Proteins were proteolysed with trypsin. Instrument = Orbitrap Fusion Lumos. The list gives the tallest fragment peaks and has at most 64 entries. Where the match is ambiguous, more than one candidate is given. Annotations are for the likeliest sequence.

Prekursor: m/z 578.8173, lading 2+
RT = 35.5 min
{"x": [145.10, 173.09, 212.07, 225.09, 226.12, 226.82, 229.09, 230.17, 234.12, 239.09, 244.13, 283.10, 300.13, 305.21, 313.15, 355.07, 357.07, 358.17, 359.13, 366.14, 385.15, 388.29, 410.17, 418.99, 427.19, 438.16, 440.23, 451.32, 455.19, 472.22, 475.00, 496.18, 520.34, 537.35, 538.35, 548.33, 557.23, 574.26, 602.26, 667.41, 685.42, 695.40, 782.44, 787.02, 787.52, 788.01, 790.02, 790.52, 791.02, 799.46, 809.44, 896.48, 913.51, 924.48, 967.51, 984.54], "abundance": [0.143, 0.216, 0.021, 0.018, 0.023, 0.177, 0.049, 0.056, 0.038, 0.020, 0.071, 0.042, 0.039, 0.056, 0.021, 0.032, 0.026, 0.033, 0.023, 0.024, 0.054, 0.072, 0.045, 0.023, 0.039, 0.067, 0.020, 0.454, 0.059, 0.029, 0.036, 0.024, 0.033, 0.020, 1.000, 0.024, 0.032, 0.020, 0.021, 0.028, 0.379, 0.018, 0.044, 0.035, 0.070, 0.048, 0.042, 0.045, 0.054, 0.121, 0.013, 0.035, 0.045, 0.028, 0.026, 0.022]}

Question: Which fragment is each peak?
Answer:
ion	m/z
y(1)	451.32
y(2)	538.35
y(3)	685.42
y(4)	799.46
y(5)	913.51
y(6)	984.54
b(2)	173.09
b(3)	244.13
b(4)	358.17
b(5)	472.22
y(2)-H2O	520.34
y(3)-H2O	667.41
y(4)-NH3	782.44
y(5)-NH3	896.48
y(6)-NH3	967.51
b(3)-H2O	226.12
b(5)-NH3	455.19
b(6)-NH3	602.26
a(2)	145.10
internal-NN	229.09
internal-ANN	300.13
intact tag	305.21

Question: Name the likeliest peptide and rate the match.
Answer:
- TAANNFSK[TMTpro] | 0.99

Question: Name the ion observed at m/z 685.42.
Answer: mz=685.42; ion=y(3); description=the last 3 residues (FSK), charge 1+